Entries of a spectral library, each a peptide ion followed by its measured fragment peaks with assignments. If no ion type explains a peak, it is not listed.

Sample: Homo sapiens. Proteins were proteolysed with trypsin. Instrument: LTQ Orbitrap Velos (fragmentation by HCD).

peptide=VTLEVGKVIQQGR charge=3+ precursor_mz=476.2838
-----
101.071,212 Imm-Q;
102.055,157 Imm-E;
112.087,123 Imm-R-NH3;
158.092,108 y1-NH3;
173.128,999 a2;
175.118,452 y1;
183.113,160 b2-H2O;
201.122,748 b2;
285.191,116 VGK internal;
296.196,173 b3-H2O;
344.180,171 TLE internal;
360.197,110 y3;
488.256,429 y4;
601.340,548 y5;
700.410,637 y6;
885.525,455 y8;
984.594,318 y9
-----
Match confidence: confident

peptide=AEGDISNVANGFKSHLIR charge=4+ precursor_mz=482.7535
-----
102.055,625 Imm-E;
110.071,146 Imm-H;
120.081,997 Imm-F;
173.091,999 a2;
175.118,796 y1;
201.086,471 b2;
286.139,122 GDI internal;
288.202,156 y2;
301.150,142 SNV internal;
373.134,117 b4;
536.306,122 y9++;
538.344,212 y4;
571.822,188 y10++;
625.375,539 y5;
669.284,108 b7-H2O;
678.372,119 y12++;
721.892,190 y13++;
753.467,250 y6;
957.557,246 y8;
1071.600,144 y9;
1125.616,106 y10-NH3;
1142.634,147 y10
-----
Match confidence: confident

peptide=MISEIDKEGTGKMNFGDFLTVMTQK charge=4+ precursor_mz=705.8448
-----
101.071,52 Imm-Q;
102.055,37 Imm-E;
104.053,318 Imm-M;
120.081,557 Imm-F;
129.102,234 y1-H2O;
130.086,39 y1-NH3;
147.112,94 y1;
173.128,99 IS-CO internal;
187.144,30 LT-CO internal;
189.086,72 SE-CO internal;
197.127,33 LT-H2O internal;
201.123,117 IS internal;
212.103,28 TQ-H2O internal;
215.138,40 LT internal;
217.081,188 SE internal;
217.136,999 a2;
230.112,54 TQ internal;
244.127,34 DK internal;
245.131,220 b2;
257.160,59 y2-H2O;
258.144,105 y2-NH3;
275.170,81 y2;
312.154,31 ISE-H2O internal;
320.123,39 FGD internal;
330.164,65 ISE internal;
332.163,52 b3;
376.217,202 y3;
433.208,26 a4;
443.194,28 b4-H2O;
445.189,29 SEID internal;
461.205,67 b4;
507.258,231 y4;
606.326,183 y5;
702.329,32 b13-NH3++;
820.456,99 y7;
927.420,98 b17++;
967.523,51 y8;
1139.572,69 y10;
1400.684,26 y12
-----
Match confidence: confident

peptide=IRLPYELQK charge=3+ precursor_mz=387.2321
-----
101.071,151 Imm-Q;
102.055,250 Imm-E;
129.102,240 y1-H2O;
130.086,101 y1-NH3;
136.075,114 Imm-Y;
147.112,210 y1;
215.139,39 EL-CO internal;
225.122,114 EL-H2O internal;
242.149,127 LQ internal;
243.134,27 EL internal;
253.165,284 b2-NH3;
257.160,138 y2-H2O;
258.144,319 y2-NH3;
270.191,392 b2;
275.171,145 y2;
293.112,41 YE internal;
353.181,28 ELQ-H2O internal;
355.280,148 a3;
366.246,15 b3-NH3;
371.191,21 ELQ internal;
383.275,999 b3;
390.165,31 PYE internal;
480.327,34 b4;
499.286,184 y4-H2O;
517.296,273 y4;
530.308,16 RLPY internal;
615.396,139 a5;
643.391,184 b5;
680.359,75 y5;
744.438,39 a6;
772.431,104 b6
-----
Match confidence: confident